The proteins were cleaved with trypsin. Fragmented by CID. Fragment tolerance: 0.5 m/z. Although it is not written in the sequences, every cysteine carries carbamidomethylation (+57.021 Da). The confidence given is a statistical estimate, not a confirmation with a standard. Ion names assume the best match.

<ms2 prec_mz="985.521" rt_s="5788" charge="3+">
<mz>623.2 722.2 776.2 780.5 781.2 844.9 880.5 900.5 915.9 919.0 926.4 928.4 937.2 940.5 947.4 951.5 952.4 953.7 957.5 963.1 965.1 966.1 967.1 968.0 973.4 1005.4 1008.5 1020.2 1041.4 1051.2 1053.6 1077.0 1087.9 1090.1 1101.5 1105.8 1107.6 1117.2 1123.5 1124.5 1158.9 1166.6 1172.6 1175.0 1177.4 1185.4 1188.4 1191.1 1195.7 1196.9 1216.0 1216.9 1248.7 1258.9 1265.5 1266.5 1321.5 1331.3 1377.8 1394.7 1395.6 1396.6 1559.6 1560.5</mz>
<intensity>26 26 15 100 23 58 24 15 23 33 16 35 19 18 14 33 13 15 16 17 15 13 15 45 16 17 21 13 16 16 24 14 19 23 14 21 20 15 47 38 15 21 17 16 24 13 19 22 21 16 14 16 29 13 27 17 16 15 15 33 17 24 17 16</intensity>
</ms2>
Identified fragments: 623.2 y5, 1559.6 y14, 780.5 y14^2+, 844.9 y15^2+ +E, 880.5 y16^2+ +A, 915.9 y17^2+ +A, 951.5 y18^2+ +A, 940.5 b9, 1053.6 b10 +L, 1195.7 b12 +AA, 1117.2 b22^2+, 1166.6 b23^2+ +V, 1107.6 b11-NH3, 1248.7 b13-H2O, 1377.8 y26^2+ or b14-H2O, 1560.5 y14 iso1
Best candidate: TVLLSLQ[Deamidated]ALLAAAEPDDPQDAVVANQYK
Chance of being right: 75%
Competing matches: another sequence or form (25%)